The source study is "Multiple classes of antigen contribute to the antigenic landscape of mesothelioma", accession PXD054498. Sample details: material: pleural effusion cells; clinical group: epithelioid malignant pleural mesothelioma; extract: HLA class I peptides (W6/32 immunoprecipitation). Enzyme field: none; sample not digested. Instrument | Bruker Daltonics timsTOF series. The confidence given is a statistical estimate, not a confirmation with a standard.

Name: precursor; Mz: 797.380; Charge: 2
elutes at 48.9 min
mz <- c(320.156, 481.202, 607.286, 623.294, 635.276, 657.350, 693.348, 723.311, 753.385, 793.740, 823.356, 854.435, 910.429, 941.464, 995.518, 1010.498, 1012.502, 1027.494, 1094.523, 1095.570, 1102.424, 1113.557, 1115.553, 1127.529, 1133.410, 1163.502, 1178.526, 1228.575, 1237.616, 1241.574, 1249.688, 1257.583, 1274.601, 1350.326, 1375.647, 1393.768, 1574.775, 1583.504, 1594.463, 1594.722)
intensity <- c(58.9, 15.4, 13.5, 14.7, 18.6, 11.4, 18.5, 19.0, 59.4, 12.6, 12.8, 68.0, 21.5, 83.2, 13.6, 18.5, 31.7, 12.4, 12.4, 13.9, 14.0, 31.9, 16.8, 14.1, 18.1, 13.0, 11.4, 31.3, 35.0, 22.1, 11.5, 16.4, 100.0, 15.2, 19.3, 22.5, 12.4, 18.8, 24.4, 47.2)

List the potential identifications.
{"AFFDTASTGKTFPGF": "99%"}

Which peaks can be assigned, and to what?
320.16 y(3)+; 481.20 b(4)+; 635.28 b(6)-H2O+; 753.39 y(7)+; 823.36 b(8)-H2O+; 854.44 y(8)+; 941.46 y(9)+; 1012.50 y(10)+; 1113.56 y(11)+; 1127.53 b(11)+; 1228.58 y(12)+; 1257.58 b(12)-NH3+; 1274.60 b(12)+; 1375.65 y(13)+